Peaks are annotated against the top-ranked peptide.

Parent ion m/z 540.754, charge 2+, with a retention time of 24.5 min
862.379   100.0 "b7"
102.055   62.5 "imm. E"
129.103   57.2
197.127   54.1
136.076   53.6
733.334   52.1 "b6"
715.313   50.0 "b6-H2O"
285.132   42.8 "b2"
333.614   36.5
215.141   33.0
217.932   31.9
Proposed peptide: FHFETAELS
Assignment confidence: 90%
Other contenders: none
Modifications: none; Share of listed intensity explained: 54%; Protein match: ABC transporter substrate-binding protein (CPZ25_008150, A0A4P9C9G0); Protein's organism: Eubacterium maltosivorans; Neutral mass: 1079.493 Da; Stretches of unproven order: F1-H2, F3-A6, L8-S9

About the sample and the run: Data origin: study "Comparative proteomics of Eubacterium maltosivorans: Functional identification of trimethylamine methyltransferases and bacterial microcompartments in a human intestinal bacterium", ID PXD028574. Organism(s): Eubacterium maltosivorans. Conditions of this sample: material: cells; medium: basal medium with 2.5 g/L peptone and 2.5 g/L yeast extract; treatment: carnitine; dose: 20 mM; time: late exponential phase. The proteins underwent trypsin digestion. The fragmentation method was HCD, and the measurements were made on Orbitrap Exploris 480.